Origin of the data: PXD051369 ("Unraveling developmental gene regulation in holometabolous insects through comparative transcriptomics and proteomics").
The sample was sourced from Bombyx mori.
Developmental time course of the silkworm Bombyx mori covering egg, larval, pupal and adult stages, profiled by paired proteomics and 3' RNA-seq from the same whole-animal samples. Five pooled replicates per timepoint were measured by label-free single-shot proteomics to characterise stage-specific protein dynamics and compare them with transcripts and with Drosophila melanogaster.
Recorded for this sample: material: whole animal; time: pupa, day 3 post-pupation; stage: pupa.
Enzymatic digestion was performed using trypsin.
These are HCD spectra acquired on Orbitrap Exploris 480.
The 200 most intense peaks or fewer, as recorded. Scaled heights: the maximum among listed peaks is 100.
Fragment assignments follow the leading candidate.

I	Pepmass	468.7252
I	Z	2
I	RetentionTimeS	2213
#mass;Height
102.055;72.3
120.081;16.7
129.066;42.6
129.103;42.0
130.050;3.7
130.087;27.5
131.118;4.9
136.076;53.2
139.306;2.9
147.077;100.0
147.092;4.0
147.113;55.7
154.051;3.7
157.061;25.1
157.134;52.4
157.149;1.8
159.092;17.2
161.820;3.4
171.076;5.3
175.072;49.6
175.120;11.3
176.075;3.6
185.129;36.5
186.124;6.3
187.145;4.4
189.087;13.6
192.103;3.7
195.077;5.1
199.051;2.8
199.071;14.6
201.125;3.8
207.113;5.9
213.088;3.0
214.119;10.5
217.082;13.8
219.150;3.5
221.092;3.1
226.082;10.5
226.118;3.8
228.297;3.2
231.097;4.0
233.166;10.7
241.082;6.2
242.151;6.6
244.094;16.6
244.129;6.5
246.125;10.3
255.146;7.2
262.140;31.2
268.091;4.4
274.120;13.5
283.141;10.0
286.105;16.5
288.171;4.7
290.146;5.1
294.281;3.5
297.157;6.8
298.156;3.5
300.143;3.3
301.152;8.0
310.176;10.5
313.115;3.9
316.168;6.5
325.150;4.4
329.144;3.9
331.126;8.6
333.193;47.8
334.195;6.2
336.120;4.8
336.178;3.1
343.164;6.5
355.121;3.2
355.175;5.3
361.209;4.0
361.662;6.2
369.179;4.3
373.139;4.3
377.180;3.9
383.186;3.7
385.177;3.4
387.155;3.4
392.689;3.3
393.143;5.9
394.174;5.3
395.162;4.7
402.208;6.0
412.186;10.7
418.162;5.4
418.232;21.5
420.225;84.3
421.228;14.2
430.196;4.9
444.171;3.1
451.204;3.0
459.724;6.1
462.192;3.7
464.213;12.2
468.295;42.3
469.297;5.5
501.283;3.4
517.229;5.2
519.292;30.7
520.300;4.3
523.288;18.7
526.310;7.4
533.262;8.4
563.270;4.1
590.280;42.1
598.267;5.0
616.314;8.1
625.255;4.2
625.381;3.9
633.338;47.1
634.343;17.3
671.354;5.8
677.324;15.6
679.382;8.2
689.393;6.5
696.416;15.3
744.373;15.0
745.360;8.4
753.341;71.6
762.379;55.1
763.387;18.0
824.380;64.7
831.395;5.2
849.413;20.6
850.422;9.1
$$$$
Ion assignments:
- 147.113: y1
- 333.193: y2
- 420.225: y3
- 519.292: y4
- 633.338: y5
- 762.379: y6
- 849.413: y7
- 175.072: b2
- 418.162: b4
- 517.229: b5
- 129.103: y1-H2O
- 130.087: y1-NH3
- 316.168: y2-NH3
- 501.283: y4-H2O
- 616.314: y5-NH3
- 744.373: y6-H2O
- 745.360: y6-NH3
- 831.395: y7-H2O
- 157.061: b2-H2O
- 286.105: b3-H2O
- 147.077: a2
- 459.724: parent-H2O²⁺
- 283.141: internal NVS-H2O
- 301.152: internal NVS
- 313.115: internal SEN-H2O
- 325.150: internal ENV-H2O
- 331.126: internal SEN
- 343.164: internal ENV
- 430.196: internal SENV
- 102.055: Imm-E
- 159.092: Imm-W
- 176.075: b2 13C
- 334.195: y2 13C
- 421.228: y3 13C
- 520.300: y4 13C
- 634.343: y5 13C
- 763.387: y6 13C
- 850.422: y7 13C
Best hit: SSENVSWK
ID confidence: 99%
Other candidates: none close
Monoisotopic mass: 935.4349 Da
Mass error: +1.1 ppm
Share of listed intensity explained: 47%
Backbone bonds with an ion: 7 of 7
Residues whose order the peaks leave open: none
Probably co-isolated: IAYGDGVDK, 2+, precursor 469.24. Ions: b2 185.129, y2 262.140, y3 361.209, y4 418.232, y5 533.262, y6 590.280, y7 753.341, y8 824.380